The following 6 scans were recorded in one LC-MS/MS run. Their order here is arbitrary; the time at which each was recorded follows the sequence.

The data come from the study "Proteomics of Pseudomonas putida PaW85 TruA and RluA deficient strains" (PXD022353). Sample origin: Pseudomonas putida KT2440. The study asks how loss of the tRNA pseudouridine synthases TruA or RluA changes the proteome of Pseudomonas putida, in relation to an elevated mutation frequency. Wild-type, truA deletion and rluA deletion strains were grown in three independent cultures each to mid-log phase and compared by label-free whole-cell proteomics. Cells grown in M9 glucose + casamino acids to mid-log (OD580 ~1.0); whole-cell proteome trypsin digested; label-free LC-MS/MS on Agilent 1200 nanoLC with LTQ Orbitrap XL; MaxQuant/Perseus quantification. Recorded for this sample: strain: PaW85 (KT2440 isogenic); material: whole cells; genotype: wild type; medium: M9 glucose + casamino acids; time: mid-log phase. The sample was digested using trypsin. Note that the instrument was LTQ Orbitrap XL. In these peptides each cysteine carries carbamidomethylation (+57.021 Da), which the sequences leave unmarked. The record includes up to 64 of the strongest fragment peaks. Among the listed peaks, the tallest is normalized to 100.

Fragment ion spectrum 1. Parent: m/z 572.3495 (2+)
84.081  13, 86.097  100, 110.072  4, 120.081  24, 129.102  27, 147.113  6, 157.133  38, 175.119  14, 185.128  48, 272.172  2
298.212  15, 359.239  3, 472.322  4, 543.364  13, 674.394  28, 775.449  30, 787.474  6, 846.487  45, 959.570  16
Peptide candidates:
  ALIATMALALR - firm, 99%
Peak assignments:
* 86.097 = immonium L/I
* 157.133 = a2
* 175.119 = y1
* 185.128 = b2
* 298.212 = b3
* 359.239 = y3
* 472.322 = y4
* 543.364 = y5
* 775.449 = y7
* 846.487 = y8
* 959.570 = y9
Retention time: 192.1 min

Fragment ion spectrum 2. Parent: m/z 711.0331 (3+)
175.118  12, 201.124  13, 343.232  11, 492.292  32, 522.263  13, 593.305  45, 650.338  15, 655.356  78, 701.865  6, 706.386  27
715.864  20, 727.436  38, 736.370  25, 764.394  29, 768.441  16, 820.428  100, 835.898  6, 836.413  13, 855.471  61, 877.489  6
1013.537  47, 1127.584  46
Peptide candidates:
  EAIHAALNPSNGTSLYFVAR - firm, 99%
Peak assignments:
* 175.118 = y1
* 201.124 = internal SL
* 492.292 = y4
* 522.263 = b5
* 593.305 = b6
* 655.356 = y5
* 706.386 = b7
* 768.441 = y6
* 820.428 = b8
* 855.471 = y7
* 1013.537 = y9
* 1127.584 = y10
Retention time: 150.6 min

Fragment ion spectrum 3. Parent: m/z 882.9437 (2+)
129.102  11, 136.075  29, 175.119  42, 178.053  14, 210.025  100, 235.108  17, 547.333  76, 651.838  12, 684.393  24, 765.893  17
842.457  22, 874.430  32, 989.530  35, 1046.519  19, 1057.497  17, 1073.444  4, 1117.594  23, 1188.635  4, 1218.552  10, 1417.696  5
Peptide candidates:
  YALDNAQFSAHPFKR - firm, 99%
Peak assignments:
* 136.075 = immonium Y
* 175.119 = y1
* 235.108 = b2
* 547.333 = y4
* 651.838 = y11++
* 684.393 = y5
* 765.893 = y13++
* 842.457 = y7
* 874.430 = prec-NH3++
* 989.530 = y8
* 1117.594 = y9
* 1188.635 = y10
* 1218.552 = b11
* 1417.696 = y12
Retention time: 110.4 min

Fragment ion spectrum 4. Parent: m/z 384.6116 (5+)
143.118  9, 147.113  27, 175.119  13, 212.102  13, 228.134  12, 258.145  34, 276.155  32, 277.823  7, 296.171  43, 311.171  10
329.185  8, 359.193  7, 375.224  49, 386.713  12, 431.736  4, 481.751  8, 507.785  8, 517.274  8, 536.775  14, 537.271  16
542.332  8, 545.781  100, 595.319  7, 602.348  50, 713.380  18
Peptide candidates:
  RHTKPNPMAGVQGGIVEK - firm, 99%
Peak assignments:
* 147.113 = y1
* 212.102 = internal PN
* 228.134 = internal VQ
* 258.145 = y2-H2O
* 276.155 = y2
* 277.823 = b7+++
* 359.193 = b6-NH3++
* 375.224 = y3
* 481.751 = b8++
* 517.274 = b9++
* 536.775 = b10-H2O++
* 537.271 = b10-NH3++
* 545.781 = b10++
* 595.319 = b11++
* 602.348 = y6
* 713.380 = y7-NH3
Retention time: 60.3 min

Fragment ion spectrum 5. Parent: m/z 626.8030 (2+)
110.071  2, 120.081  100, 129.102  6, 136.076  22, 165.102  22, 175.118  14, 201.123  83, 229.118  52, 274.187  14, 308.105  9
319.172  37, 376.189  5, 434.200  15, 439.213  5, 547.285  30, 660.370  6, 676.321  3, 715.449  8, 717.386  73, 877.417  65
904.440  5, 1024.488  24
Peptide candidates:
  DLFCGLLDGSR - firm, 99%
Peak assignments:
* 120.081 = immonium F
* 175.118 = y1
* 201.123 = a2
* 229.118 = b2
* 308.105 = internal FC
* 319.172 = y3
* 376.189 = b3
* 434.200 = y4
* 439.213 = y8++
* 547.285 = y5
* 660.370 = y6
* 717.386 = y7
* 877.417 = y8
* 1024.488 = y9
Retention time: 197.6 min

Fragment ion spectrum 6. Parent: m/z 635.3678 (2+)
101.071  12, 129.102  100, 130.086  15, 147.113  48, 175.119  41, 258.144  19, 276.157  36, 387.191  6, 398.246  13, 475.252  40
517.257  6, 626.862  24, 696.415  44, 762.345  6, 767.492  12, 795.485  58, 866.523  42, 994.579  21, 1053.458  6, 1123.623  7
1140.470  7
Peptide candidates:
  RQNALLVAQEK - firm, 99%
Peak assignments:
* 101.071 = immonium Q
* 129.102 = y1-H2O
* 130.086 = y1-NH3
* 147.113 = y1
* 258.144 = y2-H2O
* 276.157 = y2
* 387.191 = y3-NH3
* 398.246 = b7++
* 475.252 = y4
* 696.415 = b6
* 767.492 = a7
* 795.485 = b7
* 866.523 = b8
* 994.579 = b9
* 1123.623 = b10
Retention time: 58.1 min